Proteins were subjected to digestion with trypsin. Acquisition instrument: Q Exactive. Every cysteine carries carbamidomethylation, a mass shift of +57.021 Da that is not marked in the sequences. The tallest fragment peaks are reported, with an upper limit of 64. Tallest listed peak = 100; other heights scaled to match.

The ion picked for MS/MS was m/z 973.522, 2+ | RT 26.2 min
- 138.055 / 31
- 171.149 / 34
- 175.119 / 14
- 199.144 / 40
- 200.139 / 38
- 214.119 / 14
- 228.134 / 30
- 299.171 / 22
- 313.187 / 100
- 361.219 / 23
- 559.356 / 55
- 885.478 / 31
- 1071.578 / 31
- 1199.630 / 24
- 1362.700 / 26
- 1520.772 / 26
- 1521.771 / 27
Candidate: VVNIASYQVSPNDVVSVR
Confidence: confident, 99%
Calculated mass: 1945.0269 Da; Matched intensity: 95%; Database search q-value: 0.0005
Annotation: 171.149 [a(2)] | 175.119 [y(1)] | 199.144 [b(2)] | 200.139 [internal NI-CO] | 214.119 [internal VN] | 228.134 [internal NI] | 299.171 [internal NIA] | 313.187 [b(3)] | 361.219 [y(3)] | 559.356 [y(5)] | 885.478 [y(8)] | 1071.578 [y(10)] | 1199.630 [y(11)] | 1362.700 [y(12)] | 1520.772 [y(14)] | 1521.771 [y(14) isotope]